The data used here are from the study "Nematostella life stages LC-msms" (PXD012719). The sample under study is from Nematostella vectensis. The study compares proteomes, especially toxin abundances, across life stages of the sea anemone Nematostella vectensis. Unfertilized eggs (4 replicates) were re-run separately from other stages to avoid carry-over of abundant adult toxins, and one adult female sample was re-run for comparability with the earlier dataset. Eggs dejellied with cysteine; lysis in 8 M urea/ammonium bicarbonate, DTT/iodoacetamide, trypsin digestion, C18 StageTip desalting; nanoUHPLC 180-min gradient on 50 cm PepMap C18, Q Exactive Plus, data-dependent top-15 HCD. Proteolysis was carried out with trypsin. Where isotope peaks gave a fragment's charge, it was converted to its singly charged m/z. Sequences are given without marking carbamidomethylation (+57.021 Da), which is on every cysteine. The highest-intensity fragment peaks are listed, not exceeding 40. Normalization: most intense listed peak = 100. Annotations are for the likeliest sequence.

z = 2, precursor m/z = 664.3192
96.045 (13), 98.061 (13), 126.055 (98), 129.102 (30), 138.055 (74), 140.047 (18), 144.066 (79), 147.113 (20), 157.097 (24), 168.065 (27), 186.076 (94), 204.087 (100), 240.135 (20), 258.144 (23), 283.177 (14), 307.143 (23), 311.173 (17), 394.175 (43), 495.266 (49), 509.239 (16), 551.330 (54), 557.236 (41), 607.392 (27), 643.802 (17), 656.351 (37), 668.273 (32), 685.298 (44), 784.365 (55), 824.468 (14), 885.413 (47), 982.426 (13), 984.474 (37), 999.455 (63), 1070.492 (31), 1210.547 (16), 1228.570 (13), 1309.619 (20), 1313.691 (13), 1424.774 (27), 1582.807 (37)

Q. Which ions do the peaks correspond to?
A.
y1+	147.113
y2+	307.143
y3+	394.175
y4+	557.236
y5+	685.298
y6+	784.365
y7+	885.413
y8+	999.455
y9+	1070.492
y11+	1228.570
b2+	157.097
b3+	258.144
y5-NH3+	668.273
y8-NH3+	982.426
y11-H2O+	1210.547
b3-H2O+	240.135
b4-H2O+	311.173
a2+	129.102

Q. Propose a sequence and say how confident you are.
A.
* VGTANTVQYSCK (0.99)

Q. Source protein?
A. Putative E3 ubiquitin-protein ligase UBR7 (NEMVEDRAFT_v1g114533, A7SDR6), residues 405 to 416.